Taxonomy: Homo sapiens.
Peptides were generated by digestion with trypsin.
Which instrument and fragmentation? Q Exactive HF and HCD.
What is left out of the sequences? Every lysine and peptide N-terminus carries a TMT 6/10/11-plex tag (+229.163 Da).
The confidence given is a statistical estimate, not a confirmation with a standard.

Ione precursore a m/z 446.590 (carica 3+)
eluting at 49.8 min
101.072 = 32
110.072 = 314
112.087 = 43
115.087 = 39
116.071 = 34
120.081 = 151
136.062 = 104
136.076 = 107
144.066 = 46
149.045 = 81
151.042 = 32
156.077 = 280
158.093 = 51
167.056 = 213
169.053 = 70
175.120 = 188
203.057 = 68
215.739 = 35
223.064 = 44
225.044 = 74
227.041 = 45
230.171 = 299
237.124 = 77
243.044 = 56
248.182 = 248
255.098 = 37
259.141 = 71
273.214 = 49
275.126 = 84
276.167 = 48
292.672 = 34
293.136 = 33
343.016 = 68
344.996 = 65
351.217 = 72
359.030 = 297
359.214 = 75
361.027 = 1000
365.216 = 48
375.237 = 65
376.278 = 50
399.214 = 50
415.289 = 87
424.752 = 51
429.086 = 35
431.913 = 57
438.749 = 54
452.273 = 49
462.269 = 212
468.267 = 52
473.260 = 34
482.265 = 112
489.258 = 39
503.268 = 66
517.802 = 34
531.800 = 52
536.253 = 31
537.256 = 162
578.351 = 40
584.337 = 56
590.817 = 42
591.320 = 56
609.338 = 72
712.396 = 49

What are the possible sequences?
RTNQFSVTR
How sure: 99%

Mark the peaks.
{"101.072": "imm. Q", "112.087": "imm. R-NH3", "120.081": "imm. F", "158.093": "y1-NH3", "175.120": "y1", "230.171": "tag ion", "259.141": "y2-NH3", "276.167": "y2", "292.672": "b3-NH3(2+)", "365.216": "b4(2+)", "375.237": "y3", "438.749": "b5(2+)", "462.269": "y4", "473.260": "b6-H2O(2+)", "482.265": "b6(2+)", "531.800": "b7(2+)", "584.337": "b3-NH3", "609.338": "y5", "712.396": "b4-NH3"}

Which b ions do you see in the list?
b4, b5, b6 and b7.

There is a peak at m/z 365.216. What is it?
Peak at m/z 365.216, assigned b4(2+): the first 4 residues (RTNQ), charge 2+.